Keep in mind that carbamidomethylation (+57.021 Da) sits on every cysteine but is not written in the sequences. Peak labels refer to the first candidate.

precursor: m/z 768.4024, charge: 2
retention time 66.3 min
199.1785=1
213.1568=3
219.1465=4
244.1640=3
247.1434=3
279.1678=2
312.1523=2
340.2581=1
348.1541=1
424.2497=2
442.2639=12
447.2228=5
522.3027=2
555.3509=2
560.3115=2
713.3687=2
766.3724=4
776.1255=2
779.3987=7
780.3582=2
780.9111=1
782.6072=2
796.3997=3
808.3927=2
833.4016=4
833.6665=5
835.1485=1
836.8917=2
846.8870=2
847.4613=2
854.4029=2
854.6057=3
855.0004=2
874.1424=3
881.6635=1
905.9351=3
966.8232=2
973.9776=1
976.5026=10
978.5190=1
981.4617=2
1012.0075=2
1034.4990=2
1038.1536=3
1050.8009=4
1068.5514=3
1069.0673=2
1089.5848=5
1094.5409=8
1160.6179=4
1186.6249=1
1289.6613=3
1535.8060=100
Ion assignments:
y2: 244.1640
y4: 442.2639
y5: 555.3509
y7: 847.4613
y8: 976.5026
y9: 1089.5848
y10: 1160.6179
y11: 1289.6613
b2: 247.1434
b4: 447.2228
b5: 560.3115
b8: 981.4617
b9: 1094.5409
y4-H2O: 424.2497
a2: 219.1465
precursor: 1535.8060
internal FEA: 348.1541
Potential peptides:
1) VFEAIEEYIPTPK (confident, 99%)
Mods: none
Chemical formula: C73H110N14O22
Calculated monoisotopic mass: 1534.7919 Da
Cleavages seen: 8 of 12
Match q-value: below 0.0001
Observed mass: 1534.790 Da

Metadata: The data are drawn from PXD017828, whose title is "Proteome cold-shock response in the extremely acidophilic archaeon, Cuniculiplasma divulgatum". The biological source of the sample is Cuniculiplasma divulgatum. The sample: strain: S5 (JCM 30642T); material: cells; medium: modified DSMZ medium 88. The peptides result from digestion with trypsin.